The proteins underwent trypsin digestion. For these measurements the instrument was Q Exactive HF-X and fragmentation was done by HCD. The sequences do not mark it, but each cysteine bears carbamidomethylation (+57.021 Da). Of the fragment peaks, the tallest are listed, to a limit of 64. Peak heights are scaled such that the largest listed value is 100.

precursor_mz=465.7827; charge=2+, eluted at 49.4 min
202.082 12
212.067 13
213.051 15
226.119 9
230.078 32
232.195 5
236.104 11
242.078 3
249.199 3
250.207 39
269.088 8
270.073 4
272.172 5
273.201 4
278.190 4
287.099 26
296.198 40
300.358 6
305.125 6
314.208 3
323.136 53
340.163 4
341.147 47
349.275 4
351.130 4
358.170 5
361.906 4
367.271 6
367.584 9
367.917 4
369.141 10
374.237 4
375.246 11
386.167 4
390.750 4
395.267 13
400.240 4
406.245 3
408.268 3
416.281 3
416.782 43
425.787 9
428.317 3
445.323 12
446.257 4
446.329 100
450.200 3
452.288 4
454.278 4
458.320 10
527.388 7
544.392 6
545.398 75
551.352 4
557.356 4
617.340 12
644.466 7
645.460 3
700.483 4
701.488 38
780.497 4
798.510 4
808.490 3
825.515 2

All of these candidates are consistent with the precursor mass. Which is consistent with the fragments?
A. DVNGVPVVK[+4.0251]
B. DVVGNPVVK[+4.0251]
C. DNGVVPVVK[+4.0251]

C
Count of matched b and y ions: 7 for A, 4 for B and 11 for C.

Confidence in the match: 99%
Assigned peaks:
* 202.082 = a2
* 212.067 = b2-H2O
* 213.051 = b2-NH3
* 230.078 = b2
* 232.195 = y2-H2O
* 250.207 = y2
* 269.088 = b3-H2O
* 270.073 = b3-NH3
* 273.201 = y5++
* 287.099 = b3
* 296.198 = internal VVP
* 349.275 = y3
* 369.141 = b4-NH3
* 386.167 = b4
* 395.267 = internal VVPV
* 408.268 = y8++
* 428.317 = y4-H2O
* 446.329 = y4
* 545.398 = y5
* 644.466 = y6
* 701.488 = y7
* 798.510 = y8-NH3